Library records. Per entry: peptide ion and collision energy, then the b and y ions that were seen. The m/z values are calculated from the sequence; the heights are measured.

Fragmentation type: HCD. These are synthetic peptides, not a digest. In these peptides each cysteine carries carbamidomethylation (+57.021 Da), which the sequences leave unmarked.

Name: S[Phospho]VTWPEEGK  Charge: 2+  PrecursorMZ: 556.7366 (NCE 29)
147.113 100 y1+
204.134 170 y2+
267.074 50 b2+
333.177 90 y3+
368.122 90 b3+
373.179 20 y6++
462.219 30 y4+
559.272 999 y5+
745.352 200 y6+
780.296 30 b6+
846.399 200 y7+

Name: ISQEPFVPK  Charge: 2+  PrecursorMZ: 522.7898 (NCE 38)
147.113 160 y1+
201.123 90 b2+
244.166 999 y2+
294.181 60 y5++
329.182 10 b3+
343.234 130 y3+
458.225 30 b4+
490.302 40 y4+
587.355 290 y5+
716.398 50 y6+
844.456 20 y7+
931.488 120 y8+

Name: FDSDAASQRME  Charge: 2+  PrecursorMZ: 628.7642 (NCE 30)
263.103 869 b2+
279.101 70 y2+
350.135 130 b3+
435.202 130 y3+
465.162 180 b4+
489.717 70 b9++
536.199 70 b5+
563.261 230 y4+
650.293 959 y5+
721.330 999 y6+
792.367 739 y7+
907.394 460 y8+
978.428 70 b9+
994.426 979 y9+
1109.453 380 y10+